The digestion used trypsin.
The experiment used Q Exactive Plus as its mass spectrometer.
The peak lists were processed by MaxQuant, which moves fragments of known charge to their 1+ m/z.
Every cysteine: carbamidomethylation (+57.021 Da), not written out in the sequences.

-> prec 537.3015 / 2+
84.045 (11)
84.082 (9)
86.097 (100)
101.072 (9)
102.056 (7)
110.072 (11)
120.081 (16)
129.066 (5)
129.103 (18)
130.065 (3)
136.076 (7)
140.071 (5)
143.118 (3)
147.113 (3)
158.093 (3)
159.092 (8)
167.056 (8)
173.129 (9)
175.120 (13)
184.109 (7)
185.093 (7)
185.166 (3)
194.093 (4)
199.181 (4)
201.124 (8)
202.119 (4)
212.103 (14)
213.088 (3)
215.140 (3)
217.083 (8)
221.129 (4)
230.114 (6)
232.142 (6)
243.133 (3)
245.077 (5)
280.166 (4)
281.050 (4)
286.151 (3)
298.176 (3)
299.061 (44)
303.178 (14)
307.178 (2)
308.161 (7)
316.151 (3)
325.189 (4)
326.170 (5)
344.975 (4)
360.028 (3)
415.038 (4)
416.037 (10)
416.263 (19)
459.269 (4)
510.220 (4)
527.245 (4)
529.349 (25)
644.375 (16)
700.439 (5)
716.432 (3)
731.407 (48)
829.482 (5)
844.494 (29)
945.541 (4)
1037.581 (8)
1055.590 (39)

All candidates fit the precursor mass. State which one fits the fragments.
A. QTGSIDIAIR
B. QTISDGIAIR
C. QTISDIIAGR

Candidate C, QTISDIIAGR. Matched ions (b and y): 5 for A, 7 for B and 10 for C.

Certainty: confident
Annotation: immonium Q-NH3 (84.045) | immonium L/I (86.097) | a1 (101.072) | int AG (129.066) | y1-NH3 (158.093) | int IS-CO (173.129) | y1 (175.120) | int IS (201.124) | a2 (202.119) | b2-H2O (212.103) | b2-NH3 (213.088) | int TI (215.140) | b2 (230.114) | y2 (232.142) | y3-NH3 (286.151) | y3 (303.178) | int ISD (316.151) | b3-H2O (325.189) | b3-NH3 (326.170) | y4 (416.263) | b5-H2O (527.245) | y5 (529.349) | y6 (644.375) | y7 (731.407) | y8 (844.494) | y9 (945.541)